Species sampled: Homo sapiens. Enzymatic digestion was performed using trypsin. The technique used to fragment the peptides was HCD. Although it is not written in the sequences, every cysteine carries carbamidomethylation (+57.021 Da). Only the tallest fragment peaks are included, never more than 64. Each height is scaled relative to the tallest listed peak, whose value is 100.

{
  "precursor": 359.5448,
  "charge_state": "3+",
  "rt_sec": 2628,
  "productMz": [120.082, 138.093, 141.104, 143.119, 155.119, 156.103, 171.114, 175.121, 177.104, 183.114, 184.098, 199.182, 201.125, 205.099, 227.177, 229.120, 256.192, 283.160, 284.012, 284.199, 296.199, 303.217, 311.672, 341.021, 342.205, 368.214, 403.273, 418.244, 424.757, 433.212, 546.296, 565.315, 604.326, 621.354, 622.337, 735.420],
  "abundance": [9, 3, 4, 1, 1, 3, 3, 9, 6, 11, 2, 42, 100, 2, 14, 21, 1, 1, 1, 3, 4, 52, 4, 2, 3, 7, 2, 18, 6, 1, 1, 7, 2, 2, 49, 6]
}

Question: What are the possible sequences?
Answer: DLLLGFN(+0.98)KR
Match probability: 0.99

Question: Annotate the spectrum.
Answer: 201.125: a2, 303.217: y2, 622.337: y5, 199.182: LL-CO internal, 229.120: b2, 418.244: y3, 227.177: LL internal, 175.121: y1, 120.082: Imm-F, 565.315: y4, 368.214: y6++, 735.420: y6, 177.104: GF-CO internal, 424.757: y7++, 311.672: y5++, 171.114: LG internal, 342.205: b3, 284.199: LLG internal, 205.099: GF internal, 283.160: y4++, 143.119: LG-CO internal, 433.212: LGFN(+0.98) internal